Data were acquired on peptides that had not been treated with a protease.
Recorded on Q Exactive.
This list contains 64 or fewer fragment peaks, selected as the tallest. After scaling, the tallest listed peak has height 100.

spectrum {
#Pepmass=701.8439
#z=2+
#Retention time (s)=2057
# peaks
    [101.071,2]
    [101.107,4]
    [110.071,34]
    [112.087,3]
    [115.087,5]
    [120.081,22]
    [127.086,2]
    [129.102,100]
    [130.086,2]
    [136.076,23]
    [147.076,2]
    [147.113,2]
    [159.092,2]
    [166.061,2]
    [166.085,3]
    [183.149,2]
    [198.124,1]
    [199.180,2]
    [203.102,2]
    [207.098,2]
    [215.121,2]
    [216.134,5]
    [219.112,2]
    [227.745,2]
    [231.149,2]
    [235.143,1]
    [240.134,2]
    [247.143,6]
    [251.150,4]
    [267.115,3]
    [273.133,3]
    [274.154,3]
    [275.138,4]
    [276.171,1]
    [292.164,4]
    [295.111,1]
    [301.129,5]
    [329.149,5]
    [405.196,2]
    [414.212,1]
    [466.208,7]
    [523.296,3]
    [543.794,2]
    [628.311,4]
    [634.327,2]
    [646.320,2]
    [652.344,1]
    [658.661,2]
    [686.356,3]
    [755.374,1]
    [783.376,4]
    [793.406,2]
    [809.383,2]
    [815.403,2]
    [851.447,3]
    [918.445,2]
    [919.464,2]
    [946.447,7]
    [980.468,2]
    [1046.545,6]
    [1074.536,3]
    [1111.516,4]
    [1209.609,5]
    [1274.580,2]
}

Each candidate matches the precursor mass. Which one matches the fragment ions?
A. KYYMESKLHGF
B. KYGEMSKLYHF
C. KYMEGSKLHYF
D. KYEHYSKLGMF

Answer: C

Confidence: firm
Peaks accounted for:
a1+	101.107
immonium H	110.071
immonium F	120.081
immonium Y	136.076
y1+	166.085
b2-H2O+	274.154
b2-NH3+	275.138
b2+	292.164
y2+	329.149
b3-H2O+	405.196
int LHY	414.212
y3+	466.208
y7+	851.447
b8-H2O+	919.464
y8+	980.468
a9+	1046.545
b9+	1074.536
y9+	1111.516
y10+	1274.580